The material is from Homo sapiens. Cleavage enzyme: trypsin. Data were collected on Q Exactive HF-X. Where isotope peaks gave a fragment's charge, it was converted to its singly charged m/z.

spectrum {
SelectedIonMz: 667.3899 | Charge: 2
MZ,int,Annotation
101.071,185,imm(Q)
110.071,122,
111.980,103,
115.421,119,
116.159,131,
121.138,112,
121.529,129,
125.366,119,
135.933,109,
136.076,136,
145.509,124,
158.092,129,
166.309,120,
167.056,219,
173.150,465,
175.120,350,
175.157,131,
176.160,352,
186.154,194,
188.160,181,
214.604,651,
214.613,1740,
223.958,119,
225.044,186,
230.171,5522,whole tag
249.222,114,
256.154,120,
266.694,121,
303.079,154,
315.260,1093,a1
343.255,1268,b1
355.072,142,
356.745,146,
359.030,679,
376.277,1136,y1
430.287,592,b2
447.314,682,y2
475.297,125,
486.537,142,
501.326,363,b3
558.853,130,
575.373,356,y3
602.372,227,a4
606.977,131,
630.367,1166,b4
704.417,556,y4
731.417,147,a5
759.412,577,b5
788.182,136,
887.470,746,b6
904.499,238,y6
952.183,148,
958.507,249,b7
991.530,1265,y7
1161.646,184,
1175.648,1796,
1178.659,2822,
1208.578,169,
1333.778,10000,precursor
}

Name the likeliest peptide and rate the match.
(+229.16)-LSAEEQAK(+229.16) (firm)

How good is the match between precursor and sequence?
The calculated m/z comes out at 667.3900, for an error of -0.2 ppm.

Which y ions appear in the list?
y1, y2, y3, y4, y6 and y7.

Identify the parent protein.
Paired amphipathic helix protein Sin3a (SIN3A, Q96ST3), residues 643 to 650.